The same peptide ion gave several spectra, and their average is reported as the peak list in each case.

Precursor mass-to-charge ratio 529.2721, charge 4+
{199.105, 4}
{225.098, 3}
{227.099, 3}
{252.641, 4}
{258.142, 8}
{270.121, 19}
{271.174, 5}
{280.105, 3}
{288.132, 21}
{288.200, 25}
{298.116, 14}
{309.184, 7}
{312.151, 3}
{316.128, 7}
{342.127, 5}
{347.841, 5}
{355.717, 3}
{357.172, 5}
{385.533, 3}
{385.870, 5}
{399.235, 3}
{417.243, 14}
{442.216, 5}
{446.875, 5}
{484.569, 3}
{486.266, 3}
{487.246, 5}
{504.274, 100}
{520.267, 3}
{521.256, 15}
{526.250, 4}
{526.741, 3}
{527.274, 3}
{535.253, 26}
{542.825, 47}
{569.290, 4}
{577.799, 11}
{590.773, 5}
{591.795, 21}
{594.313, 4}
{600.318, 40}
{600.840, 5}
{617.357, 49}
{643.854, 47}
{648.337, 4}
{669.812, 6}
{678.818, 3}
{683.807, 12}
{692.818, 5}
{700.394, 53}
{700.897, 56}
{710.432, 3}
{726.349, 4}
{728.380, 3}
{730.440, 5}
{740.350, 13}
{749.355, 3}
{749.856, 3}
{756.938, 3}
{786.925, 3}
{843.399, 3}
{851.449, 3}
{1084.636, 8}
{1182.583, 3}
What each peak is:
- y2, 288.200
- y3, 417.243
- y4, 504.274
- y4++, 252.641
- y5, 617.357
- y5++, 309.184
- y6, 730.440
- y12++, 786.925
- y13++, 851.449
- y14+++, 600.318
- b2, 316.128
- b8++, 535.253
- b8+++, 357.172
- b10++, 692.818
- b11++, 749.355
- y2-NH3, 271.174
- y3-H2O, 399.235
- y4-H2O, 486.266
- y4-NH3, 487.246
- b2-H2O, 298.116
- b8-H2O++, 526.250
- b8-NH3++, 526.741
- b9-H2O++, 590.773
- b10-H2O++, 683.807
- b11-H2O++, 740.350
- a2, 288.132
- int. PE-CO, 199.105
- int. PE, 227.099
- int. PED, 342.127
- b11++ isotope, 749.856
Top hit: EWPEDKRQEWLLSELR - 0.99
PTMs: none
Formula: C95H144N26O29
Monoisotopic mass: 2113.0593 Da
Matched intensity: 51%
Bond coverage: 9 of 15

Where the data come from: The sample was sourced from Zea mays. Fragmentation was done with CID.